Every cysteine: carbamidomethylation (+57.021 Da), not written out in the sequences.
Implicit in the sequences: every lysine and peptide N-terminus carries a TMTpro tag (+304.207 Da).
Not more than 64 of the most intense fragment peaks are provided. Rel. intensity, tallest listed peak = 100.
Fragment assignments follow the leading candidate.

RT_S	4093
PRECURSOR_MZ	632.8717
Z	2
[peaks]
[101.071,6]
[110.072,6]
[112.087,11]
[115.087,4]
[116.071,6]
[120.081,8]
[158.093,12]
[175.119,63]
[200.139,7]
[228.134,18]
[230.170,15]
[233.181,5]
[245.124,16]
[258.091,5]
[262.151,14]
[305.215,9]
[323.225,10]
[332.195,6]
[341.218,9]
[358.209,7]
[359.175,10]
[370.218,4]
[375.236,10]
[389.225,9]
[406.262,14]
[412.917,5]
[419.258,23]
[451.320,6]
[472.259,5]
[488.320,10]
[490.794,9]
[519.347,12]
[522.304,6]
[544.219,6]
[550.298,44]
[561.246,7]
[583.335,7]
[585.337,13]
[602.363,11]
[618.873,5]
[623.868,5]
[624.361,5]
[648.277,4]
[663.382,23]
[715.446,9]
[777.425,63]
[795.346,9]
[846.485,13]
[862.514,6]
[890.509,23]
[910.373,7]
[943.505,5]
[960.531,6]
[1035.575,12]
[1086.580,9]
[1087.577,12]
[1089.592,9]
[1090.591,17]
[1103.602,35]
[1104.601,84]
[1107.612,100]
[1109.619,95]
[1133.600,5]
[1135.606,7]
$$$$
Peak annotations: y1 175.12, y2 262.15, y3 375.24, y4 488.32, y5 602.36, y6 715.45, y7 846.49, b1 419.26, b2 550.30, b3 663.38, b4 777.43, b5 890.51, y1-NH3 158.09, y2-NH3 245.12, y3-NH3 358.21, y5-NH3 585.34, a2 522.30, a5 862.51, p-H2O²⁺ 623.87, p-NH3²⁺ 624.36, internal INI 341.22, internal MIN 359.18, internal MINI 472.26, imm. R-NH3 112.09, cleaved tag 305.22
Shortlist:
* NMINIISR (0.99)
Elemental formula: C48[13C]7H98N14[15N]2O15S
Mass error: -0.4 ppm
Explained intensity: 41%
Bonds covered: 7 of 7
Residues the ladder does not order: none

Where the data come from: Sample details: organism: Homo sapiens; influenza A virus; strain: A549; material: cells; fraction: F13. Digestion of the proteins employed trypsin. Fragmentation by HCD.